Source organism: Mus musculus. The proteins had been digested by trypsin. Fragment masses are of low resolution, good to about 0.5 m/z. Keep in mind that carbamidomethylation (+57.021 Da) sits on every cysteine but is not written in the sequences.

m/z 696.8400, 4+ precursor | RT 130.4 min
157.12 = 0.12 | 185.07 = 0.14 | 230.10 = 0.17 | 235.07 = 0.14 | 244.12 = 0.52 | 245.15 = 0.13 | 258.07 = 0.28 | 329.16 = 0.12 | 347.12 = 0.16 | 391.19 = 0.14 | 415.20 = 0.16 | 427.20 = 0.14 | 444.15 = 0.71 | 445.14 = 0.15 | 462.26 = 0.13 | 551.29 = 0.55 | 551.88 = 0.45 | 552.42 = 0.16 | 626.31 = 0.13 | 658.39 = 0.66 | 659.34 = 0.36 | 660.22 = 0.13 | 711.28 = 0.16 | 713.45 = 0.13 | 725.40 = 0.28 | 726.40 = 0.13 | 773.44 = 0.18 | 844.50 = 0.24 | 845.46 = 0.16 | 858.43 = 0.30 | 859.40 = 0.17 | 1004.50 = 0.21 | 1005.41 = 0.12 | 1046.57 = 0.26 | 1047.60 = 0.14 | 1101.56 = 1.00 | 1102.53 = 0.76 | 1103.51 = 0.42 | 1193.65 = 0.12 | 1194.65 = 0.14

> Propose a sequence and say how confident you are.
SPLEKAVSSFFSGSCVPCADPVAFPK
Estimated confidence: very high
Could also be: nothing close

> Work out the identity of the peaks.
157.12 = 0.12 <a2> | 185.07 = 0.14 <b2> | 230.10 = 0.17 <?> | 235.07 = 0.14 <?> | 244.12 = 0.52 <y2> | 245.15 = 0.13 <?> | 258.07 = 0.28 <?> | 329.16 = 0.12 <?> | 347.12 = 0.16 <?> | 391.19 = 0.14 <y3> | 415.20 = 0.16 <?> | 427.20 = 0.14 <b4> | 444.15 = 0.71 <?> | 445.14 = 0.15 <?> | 462.26 = 0.13 <y4> | 551.29 = 0.55 <y10^2> | 551.88 = 0.45 <?> | 552.42 = 0.16 <?> | 626.31 = 0.13 <b6> | 658.39 = 0.66 <y6> | 659.34 = 0.36 <y6 isotope> | 660.22 = 0.13 <?> | 711.28 = 0.16 <?> | 713.45 = 0.13 <?> | 725.40 = 0.28 <b7> | 726.40 = 0.13 <b7 isotope> | 773.44 = 0.18 <y7> | 844.50 = 0.24 <y8> | 845.46 = 0.16 <y8 isotope> | 858.43 = 0.30 <?> | 859.40 = 0.17 <?> | 1004.50 = 0.21 <y9> | 1005.41 = 0.12 <y9 isotope> | 1046.57 = 0.26 <b10> | 1047.60 = 0.14 <b10 isotope> | 1101.56 = 1.00 <y10> | 1102.53 = 0.76 <y10 isotope> | 1103.51 = 0.42 <?> | 1193.65 = 0.12 <b11> | 1194.65 = 0.14 <?>

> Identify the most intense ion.
For m/z 1101.56, the assignment is y10: the last 10 residues (PCADPVAFPK), charge 1+.

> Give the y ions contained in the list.
y2, y3, y4, y6, y7, y8, y9 and y10.